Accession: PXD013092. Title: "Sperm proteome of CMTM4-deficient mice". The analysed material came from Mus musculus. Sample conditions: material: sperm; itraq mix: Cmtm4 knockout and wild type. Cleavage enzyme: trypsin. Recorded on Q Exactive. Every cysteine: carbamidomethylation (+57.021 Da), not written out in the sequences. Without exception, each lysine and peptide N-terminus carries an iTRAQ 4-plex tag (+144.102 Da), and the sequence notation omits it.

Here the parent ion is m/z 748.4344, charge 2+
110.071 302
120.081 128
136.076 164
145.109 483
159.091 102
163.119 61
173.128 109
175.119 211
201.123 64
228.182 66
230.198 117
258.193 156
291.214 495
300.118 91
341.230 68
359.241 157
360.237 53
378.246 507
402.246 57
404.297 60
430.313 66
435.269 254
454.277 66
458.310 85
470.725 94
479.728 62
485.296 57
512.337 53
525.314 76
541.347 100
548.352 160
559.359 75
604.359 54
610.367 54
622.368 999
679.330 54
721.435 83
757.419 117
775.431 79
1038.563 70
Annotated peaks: 291.214 -> y1+, 378.246 -> y2+, 525.314 -> y3+, 622.368 -> y4+, 721.435 -> y5+, 1038.563 -> y8+, 258.193 -> b1+, 359.241 -> b2+, 458.310 -> b3+, 559.359 -> b4+, 775.431 -> b6+, 360.237 -> y2-H2O+, 604.359 -> y4-H2O+, 341.230 -> b2-H2O+, 541.347 -> b4-H2O+, 757.419 -> b6-H2O+, 230.198 -> a1+, 430.313 -> a3+, 173.128 -> int(TV-CO), 201.123 -> int(TV), 120.081 -> imm F, 145.109 -> cleaved tag
Likeliest peptide: ITVTSEVPFSK 99%
PTMs: only the fixed ones | Formula: C63[13C]6H114N14[15N]2O20 | Precursor mass error: +0.3 ppm | Intensity explained: 68% | From protein: Large ribosomal subunit protein eL22 (Rpl22, P67984) | Protein's organism: Mus musculus | Measured neutral mass: 1494.854 Da